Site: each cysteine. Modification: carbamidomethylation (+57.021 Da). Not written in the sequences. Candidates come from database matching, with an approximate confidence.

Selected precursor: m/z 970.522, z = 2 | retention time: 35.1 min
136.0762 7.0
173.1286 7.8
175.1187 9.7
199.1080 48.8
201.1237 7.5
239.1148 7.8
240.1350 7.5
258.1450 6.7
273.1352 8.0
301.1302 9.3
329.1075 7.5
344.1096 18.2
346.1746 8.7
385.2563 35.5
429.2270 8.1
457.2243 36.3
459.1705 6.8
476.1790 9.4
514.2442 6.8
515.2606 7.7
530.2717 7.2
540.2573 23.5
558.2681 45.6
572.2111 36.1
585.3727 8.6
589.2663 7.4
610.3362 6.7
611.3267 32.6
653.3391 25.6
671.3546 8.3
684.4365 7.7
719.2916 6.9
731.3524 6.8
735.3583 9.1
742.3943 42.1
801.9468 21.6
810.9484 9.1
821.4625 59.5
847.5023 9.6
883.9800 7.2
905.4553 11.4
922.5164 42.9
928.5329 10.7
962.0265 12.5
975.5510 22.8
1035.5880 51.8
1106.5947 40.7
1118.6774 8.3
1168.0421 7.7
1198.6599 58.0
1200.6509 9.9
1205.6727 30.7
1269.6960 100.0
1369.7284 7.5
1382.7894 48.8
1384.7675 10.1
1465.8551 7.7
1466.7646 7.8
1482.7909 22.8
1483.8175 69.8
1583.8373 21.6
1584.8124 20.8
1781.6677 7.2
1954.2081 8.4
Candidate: (carb)-IYHTIAYLTPLPQPNR
Reliability: confident
Mods: carbamylation on the N-terminus | Chemical formula: C90H138N24O24 | Monoisotopic mass: 1939.0316 Da | Matched intensity: 64% | Backbone bonds with an ion: 10 of 15 | Source protein: Microsomal glutathione S-transferase 1 (MGST1, P10620) | Position in protein: 115-130 | Observed mass: 1939.029 Da
Ion assignments:
175.1187 y1
611.3267 y5
821.4625 y7
922.5164 y8
1035.5880 y9
1198.6599 y10
1269.6960 y11
1382.7894 y12
1483.8175 y13
810.9484 y14²⁺
457.2243 b3
558.2681 b4
671.3546 b5
742.3943 b6
905.4553 b7
801.9468 y14-H2O²⁺
883.9800 y15-NH3²⁺
540.2573 b4-H2O
653.3391 b5-H2O
429.2270 a3
530.2717 a4
962.0265 prec-NH3²⁺
199.1080 int. TP
239.1148 int. HT
273.1352 int. YH-CO
301.1302 int. YH
515.2606 int. YHTI
136.0762 immonium Y

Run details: The sample comes from Homo sapiens. The experiment used HCD for fragmentation.